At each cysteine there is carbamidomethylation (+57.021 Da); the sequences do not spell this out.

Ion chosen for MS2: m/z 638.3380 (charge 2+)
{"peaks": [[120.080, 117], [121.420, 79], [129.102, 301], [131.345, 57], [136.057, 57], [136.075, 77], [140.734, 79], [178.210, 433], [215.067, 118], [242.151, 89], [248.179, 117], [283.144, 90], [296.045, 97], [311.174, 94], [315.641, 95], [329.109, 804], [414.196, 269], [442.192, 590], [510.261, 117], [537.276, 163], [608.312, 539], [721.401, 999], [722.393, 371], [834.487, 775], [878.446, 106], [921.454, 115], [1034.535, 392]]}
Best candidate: [Formyl]-GENLILAFSQR - 0.90
Modifications: formylation on the N-terminus
Calculated mass: 1274.6619 Da
Intensity explained: 61%
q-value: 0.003
Protein: Eukaryotic translation initiation factor 3 subunit M (LOC113508254, A0A7E5X1G5)
Order not fixed by the main ion series: G1-E2, F8-R11
Peaks accounted for: 537.276 (y4), 608.312 (y5), 721.401 (y6), 834.487 (y7), 215.067 (b2), 329.109 (b3), 442.192 (b4), 414.196 (a4), 120.080 (Imm-F)

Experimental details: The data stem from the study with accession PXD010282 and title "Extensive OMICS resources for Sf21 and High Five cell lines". Organisms in this study: Spodoptera frugiperda and Trichoplusia ni. The sample: strain: High Five; material: cells; extract: tryptic peptides, high pH reversed-phase prefractionated; method: MaxQuant Andromeda peak list, HCD FTMS. The protein sample was treated with trypsin for digestion. Multiply charged fragments may be listed at their singly charged m/z, since the data were charge-deconvoluted.